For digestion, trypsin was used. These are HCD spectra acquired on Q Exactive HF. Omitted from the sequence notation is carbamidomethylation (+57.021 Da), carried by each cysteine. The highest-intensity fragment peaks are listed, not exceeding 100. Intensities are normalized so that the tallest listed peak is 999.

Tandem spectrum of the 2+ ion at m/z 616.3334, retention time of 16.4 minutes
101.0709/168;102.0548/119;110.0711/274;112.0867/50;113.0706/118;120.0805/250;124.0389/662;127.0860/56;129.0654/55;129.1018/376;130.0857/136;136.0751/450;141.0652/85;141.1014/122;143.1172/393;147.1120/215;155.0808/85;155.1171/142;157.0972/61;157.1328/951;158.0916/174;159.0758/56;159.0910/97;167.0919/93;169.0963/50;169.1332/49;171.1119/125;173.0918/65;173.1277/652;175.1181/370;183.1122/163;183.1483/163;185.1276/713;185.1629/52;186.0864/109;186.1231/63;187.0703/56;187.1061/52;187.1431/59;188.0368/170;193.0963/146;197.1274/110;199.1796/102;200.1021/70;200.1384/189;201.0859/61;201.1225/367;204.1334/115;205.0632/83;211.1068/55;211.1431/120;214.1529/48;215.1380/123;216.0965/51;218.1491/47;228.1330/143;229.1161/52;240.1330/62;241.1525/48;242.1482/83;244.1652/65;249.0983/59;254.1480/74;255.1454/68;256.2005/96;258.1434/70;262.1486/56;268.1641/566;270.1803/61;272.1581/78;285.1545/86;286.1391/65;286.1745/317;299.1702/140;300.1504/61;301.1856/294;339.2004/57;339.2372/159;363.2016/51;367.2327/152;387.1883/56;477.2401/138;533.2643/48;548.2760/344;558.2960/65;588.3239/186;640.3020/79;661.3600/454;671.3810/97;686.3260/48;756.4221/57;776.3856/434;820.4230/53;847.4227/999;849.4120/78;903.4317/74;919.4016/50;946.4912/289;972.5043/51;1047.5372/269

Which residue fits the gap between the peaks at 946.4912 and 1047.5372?
Difference 101.0460, in line with threonine (T) (residue mass 101.0477).

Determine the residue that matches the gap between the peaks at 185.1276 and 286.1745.
The distance between the peaks is 101.0469, which fits the residue mass of threonine (T), 101.0477.

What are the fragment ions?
{"imm. R-NH3": 112.0867, "a2": 157.1328, "y1-NH3": 158.0916, "y1": 175.1181, "b2": 185.1276, "int(TVA-H2O)": 254.1480, "y2": 262.1486, "b3-H2O": 268.1641, "int(TVA)": 272.1581, "int(VAD)": 286.1391, "b3": 286.1745, "int(IAN)": 299.1702, "b4-H2O": 367.2327, "int(TVAD)": 387.1883, "y4": 477.2401, "y5": 548.2760, "y6": 661.3600, "y7": 776.3856, "y8": 847.4227, "y9": 946.4912, "y10": 1047.5372}

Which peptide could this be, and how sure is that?
ALTVADIANTSR (prob. 99%)

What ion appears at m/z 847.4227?
The ion observed at m/z 847.4227 is y8. It represents the last 8 residues (ADIANTSR), charge 1+.

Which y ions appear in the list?
y1, y2, y4, y5, y6, y7, y8, y9 and y10.